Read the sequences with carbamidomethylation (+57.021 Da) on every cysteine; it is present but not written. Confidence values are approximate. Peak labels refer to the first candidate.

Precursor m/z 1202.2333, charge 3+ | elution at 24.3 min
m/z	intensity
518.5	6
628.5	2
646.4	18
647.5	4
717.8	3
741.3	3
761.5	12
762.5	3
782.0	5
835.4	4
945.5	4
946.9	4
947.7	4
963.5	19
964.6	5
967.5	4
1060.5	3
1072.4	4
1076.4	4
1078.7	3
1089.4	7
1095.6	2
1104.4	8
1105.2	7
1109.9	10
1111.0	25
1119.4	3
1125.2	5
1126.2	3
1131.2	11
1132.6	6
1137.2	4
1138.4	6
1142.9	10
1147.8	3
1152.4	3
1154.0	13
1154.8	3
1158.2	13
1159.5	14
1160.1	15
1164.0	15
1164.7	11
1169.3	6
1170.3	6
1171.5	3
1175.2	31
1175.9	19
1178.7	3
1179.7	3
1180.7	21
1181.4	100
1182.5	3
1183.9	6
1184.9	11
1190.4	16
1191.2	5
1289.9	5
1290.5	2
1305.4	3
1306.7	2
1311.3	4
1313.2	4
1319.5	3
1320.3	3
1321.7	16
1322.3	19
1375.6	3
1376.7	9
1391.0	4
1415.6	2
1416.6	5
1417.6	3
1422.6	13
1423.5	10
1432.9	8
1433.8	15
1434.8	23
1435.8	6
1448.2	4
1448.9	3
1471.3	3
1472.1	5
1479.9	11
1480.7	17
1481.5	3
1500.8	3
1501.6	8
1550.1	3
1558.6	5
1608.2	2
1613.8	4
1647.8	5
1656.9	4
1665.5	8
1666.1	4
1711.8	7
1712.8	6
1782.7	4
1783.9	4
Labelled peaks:
y5	646.4
y6	761.5
y8	963.5
y10	1179.7
y13	1434.8
y17²⁺	947.7
y21²⁺	1190.4
y25²⁺	1432.9
y26²⁺	1501.6
y29³⁺	1131.2
y30³⁺	1164.0
b6	741.3
b8	967.5
b9	1095.6
b14	1711.8
b25²⁺	1422.6
b29²⁺	1665.5
b30³⁺	1154.0
y5-H2O	628.5
y8-H2O	945.5
y21-H2O²⁺	1181.4
b23²⁺ or b11-H2O	1321.7
y5 iso1	647.5
y6 iso1	762.5
y8 iso1	964.6
y13 iso1	1435.8
b14 iso1	1712.8
Proposed peptide: DVM(+15.99)QNHLLQMLCLVAMEKPASTN(+0.98)SDDVRDEK
Chance of being right: 90%
PTMs: oxidation on M3 and deamidation on N23
Monoisotopic mass: 3603.6677 Da
Precursor error: +2.9 ppm
Share of listed intensity explained: 40%
Backbone bonds with an ion: 15 of 30
Taxon: Homo sapiens
Order taken from the database: M3-N5, L11-V14, A15-K18, P19-S21, T22-N23, S24-D25, V27-D29

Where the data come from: The sample was obtained from Homo sapiens. Sample details: strain: HEK293T; material: Flag-immunopurified G6PD from cells; genotype: G6PD site-specific acetyl-lysine K89; extract: in-gel trypsin digest of G6PD band. The peptides come from proteins digested with trypsin. Data were collected with CID fragmentation on LTQ Orbitrap. Fragment m/z values are accurate only to about 0.5.